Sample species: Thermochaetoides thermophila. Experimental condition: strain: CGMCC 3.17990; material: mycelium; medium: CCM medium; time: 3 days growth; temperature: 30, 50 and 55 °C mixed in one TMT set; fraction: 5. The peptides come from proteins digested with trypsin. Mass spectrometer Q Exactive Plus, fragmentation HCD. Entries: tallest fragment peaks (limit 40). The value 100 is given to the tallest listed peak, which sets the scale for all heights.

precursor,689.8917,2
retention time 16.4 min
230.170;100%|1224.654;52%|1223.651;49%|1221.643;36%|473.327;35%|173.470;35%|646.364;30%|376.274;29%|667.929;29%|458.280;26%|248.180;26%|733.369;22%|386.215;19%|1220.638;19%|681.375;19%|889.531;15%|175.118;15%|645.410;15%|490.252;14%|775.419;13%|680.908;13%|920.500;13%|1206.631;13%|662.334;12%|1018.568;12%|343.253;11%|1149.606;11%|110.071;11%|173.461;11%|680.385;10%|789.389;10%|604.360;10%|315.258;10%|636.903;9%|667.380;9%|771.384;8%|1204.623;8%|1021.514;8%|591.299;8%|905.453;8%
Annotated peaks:
ion	m/z
y1 +K[+229.1629]	376.274
y3 +NN	604.360
y6 +TAL	889.531
y7 +E	1018.568
b2 +[+229.1629]-ME	490.252
b3 +T	591.299
b4 +A	662.334
b5 +L	775.419
prec-NH3++	681.375
whole tag	230.170
Possible peptides:
1. [+229.1629]-METALNNK[+229.1629]: 0.99
Mods: a TMT 6/10/11-plex tag on the N-terminus and a TMT 6/10/11-plex tag on K8
Theoretical neutral mass: 1377.7692 Da
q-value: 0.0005
Protein's organism: Chaetomium thermophilum
Precursor neutral mass: 1377.769 Da
Residues the ladder does not order: none